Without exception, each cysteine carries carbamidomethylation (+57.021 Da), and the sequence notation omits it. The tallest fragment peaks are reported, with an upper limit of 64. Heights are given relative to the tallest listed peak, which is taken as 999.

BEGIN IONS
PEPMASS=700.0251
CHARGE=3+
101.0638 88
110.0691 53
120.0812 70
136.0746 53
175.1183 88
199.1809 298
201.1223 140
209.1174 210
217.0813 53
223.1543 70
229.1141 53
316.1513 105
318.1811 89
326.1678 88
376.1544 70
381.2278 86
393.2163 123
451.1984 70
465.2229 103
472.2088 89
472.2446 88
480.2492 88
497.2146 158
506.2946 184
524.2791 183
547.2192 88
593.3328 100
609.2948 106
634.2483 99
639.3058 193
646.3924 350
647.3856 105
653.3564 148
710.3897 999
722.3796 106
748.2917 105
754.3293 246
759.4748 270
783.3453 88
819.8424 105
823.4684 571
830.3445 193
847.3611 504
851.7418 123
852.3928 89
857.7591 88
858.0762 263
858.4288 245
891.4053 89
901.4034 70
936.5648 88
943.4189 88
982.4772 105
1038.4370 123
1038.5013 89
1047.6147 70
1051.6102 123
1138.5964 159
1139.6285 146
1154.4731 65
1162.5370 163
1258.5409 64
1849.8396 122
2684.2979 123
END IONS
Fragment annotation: 120.0812: Imm-F | 201.1223: a_2 | 229.1141: b_2 | 316.1513: internal LSD | 318.1811: internal IGF | 376.1544: b_3 | 393.2163: y_3 | 506.2946: y_4 | 547.2192: b_5 | 634.2483: b_6 | 646.3924: y_6-CH4SO | 653.3564: y_5 | 710.3897: y_6 | 748.2917: b_7 | 759.4748: y_7-CH4SO | 823.4684: y_7 | 830.3445: b_8-NH3 | 847.3611: b_8 | 936.5648: y_8 | 943.4189: b_9-NH3 | 1138.5964: y_10 | 1258.5409: b_12-NH3
Candidate: DLM[Oxidation]GNSNVLSDIIGFLM[Oxidation]VK
Confidence in the match: very high, 99%
Formula: C91H152N22O30S2; Precursor mass error: +2.3 ppm; Share of listed intensity explained: 48%; Neutral mass: 2097.053 Da; Order not fixed by the main ion series: D1-L2, G4-N5, S10-D11, M17-K19

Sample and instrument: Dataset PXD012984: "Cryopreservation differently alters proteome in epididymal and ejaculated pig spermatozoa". Source species: Sus scrofa domesticus. Sample details: material: spermatozoa. Digestion protease: trypsin. Instrument used: TripleTOF 5600.